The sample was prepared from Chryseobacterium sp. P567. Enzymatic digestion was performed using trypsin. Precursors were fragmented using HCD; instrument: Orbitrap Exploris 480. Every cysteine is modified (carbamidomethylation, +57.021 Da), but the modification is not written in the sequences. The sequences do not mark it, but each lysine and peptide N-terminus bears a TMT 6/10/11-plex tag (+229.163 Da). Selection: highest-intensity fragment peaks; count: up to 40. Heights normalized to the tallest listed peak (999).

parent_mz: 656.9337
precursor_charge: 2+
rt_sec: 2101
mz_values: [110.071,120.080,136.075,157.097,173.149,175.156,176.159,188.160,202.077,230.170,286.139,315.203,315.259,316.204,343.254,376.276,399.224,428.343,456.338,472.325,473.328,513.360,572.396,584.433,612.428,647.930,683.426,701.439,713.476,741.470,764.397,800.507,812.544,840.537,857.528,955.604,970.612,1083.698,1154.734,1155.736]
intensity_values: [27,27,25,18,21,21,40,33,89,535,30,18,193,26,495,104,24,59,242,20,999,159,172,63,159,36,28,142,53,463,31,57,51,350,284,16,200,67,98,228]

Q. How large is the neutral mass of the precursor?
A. A neutral mass of 1311.853 Da follows from (m/z − 1.00728) × 2.

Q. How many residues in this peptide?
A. Length: 8 residues.

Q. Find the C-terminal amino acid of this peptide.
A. K, lysine.

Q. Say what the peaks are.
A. 376.276 = y1 +K; 473.328 = y2 +P; 572.396 = y3 +V; 701.439 = y4 +E; 800.507 = y5 +V; 857.528 = y6 +G; 970.612 = y7 +I; 343.254 = b1 +L; 456.338 = b2 +I; 513.360 = b3 +G; 612.428 = b4 +V; 741.470 = b5 +E; 840.537 = b6 +V; 683.426 = y4-H2O; 315.259 = a1; 428.343 = a2; 584.433 = a4; 713.476 = a5; 812.544 = a6; 647.930 = precursor-H2O(2+); 157.097 = internal GV; 286.139 = internal GVE; 399.224 = internal IGVE; 230.170 = cleaved tag

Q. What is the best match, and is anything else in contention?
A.
  LIGVEVPK (prob. 0.99)

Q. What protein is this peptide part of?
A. NADH-quinone oxidoreductase subunit D (nuoD, A0A1N7NZT7, Chryseobacterium gambrini), residues 102 to 109 (other genes whose proteins hold it: 1).

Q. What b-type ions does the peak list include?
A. b1, b2, b3, b4, b5 and b6.

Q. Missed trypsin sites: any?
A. No site was missed.

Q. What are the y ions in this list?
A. y1, y2, y3, y4, y5, y6 and y7.